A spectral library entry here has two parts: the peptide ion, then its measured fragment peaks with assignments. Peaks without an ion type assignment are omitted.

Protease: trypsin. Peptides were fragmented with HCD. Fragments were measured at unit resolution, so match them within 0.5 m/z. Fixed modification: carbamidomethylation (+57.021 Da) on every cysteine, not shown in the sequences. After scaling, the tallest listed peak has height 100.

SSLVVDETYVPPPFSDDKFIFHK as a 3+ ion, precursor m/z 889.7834
147.1,12% "y1 or a2"
270.2,100% "b3-H2O"
284.2,20% "y2"
288.1,73% "b3"
346.2,24% "y5²⁺"
369.2,14% "b4-H2O"
387.2,39% "b4"
388.3,12% "b4 M+1"
431.2,18% "y3"
468.2,11% "b5-H2O or y7²⁺"
544.4,16% "y4"
690.9,17% "y11²⁺"
691.4,28% "y5"
692.4,13% "y5 M+1"
730.5,11% "b7"
739.5,51% "y12²⁺"
788.0,62% "y13²⁺"
813.4,13% "b8-H2O"
819.6,26% "y6"
820.6,15% "y6 M+1"
934.5,21% "y7"
935.7,16% "y7 M+1"
1380.8,30% "y11"
1381.9,29% "y11 M+1"
1478.0,25% "y12"
1479.1,12% "y12 M+1"
1575.0,69% "y13"
1576.0,78% "y13 M+1"
Posterior probability: 99%

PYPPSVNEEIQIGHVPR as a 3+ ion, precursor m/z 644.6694
175.2,14% "y1"
233.2,78% "a2"
261.1,22% "b2"
272.2,53% "y2"
283.2,17% "y5²⁺"
353.3,22% "y3-H2O"
371.3,23% "y3"
508.4,20% "y4"
558.4,16% "y15³⁺"
565.4,100% "y5"
566.4,24% "y5 M+1"
589.6,31% "y10²⁺"
678.6,50% "y6"
679.5,17% "y6 M+1"
788.0,11% "y14²⁺"
806.6,47% "y7"
807.6,21% "y7 M+1"
836.5,14% "y15²⁺"
919.7,28% "y8"
1048.8,18% "y9"
1177.8,16% "y10"
1291.9,17% "y11"
Posterior probability: 99%